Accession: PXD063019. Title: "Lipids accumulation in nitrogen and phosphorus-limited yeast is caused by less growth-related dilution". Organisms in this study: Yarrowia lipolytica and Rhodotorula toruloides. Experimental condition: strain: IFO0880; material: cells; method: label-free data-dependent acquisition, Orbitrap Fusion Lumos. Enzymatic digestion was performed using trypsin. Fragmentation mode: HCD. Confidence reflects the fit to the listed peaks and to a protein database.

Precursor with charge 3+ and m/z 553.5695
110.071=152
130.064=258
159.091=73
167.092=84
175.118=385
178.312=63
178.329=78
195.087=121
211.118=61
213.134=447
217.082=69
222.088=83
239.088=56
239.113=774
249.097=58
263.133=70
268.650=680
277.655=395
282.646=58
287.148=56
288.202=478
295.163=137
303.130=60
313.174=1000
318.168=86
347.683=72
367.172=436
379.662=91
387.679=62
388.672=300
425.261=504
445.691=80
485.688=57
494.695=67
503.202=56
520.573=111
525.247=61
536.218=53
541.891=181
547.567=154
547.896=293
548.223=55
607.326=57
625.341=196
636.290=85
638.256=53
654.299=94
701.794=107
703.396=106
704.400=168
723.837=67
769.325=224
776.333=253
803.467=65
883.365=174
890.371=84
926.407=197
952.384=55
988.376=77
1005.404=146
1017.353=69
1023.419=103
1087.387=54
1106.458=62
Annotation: 110.071 [immonium H], 159.091 [immonium W], 175.118 [y1], 211.118 [a2], 213.134 [y3++], 217.082 [int(TD)], 239.113 [b2], 268.650 [y4-H2O++], 277.655 [y4++], 288.202 [y2], 313.174 [y5++], 367.172 [b3], 379.662 [y6-H2O++], 388.672 [y6++], 425.261 [y3], 445.691 [y7++], 494.695 [y8-NH3++], 503.202 [y8++], 536.218 [b4-NH3], 547.567 [p-H2O+++], 547.896 [p-NH3+++], 607.326 [y5-H2O], 625.341 [y5], 636.290 [b5-H2O], 638.256 [y10-NH3++], 654.299 [b5], 701.794 [y11-H2O++], 769.325 [b6], 776.333 [y6], 883.365 [b7], 890.371 [y7], 988.376 [y8-NH3], 1005.404 [y8], 1087.387 [b9-H2O], 1106.458 [y9]
Candidate sequences: {"THQWTDNC(triox)AEHLR": "90%"}
Modified residues: trioxidation on C8
Elemental formula: C67H99N23O25S
Precursor mass error: -2.2 ppm
Explained intensity: 75%
Measured neutral mass: 1657.687 Da
Order taken from the database: T1-H2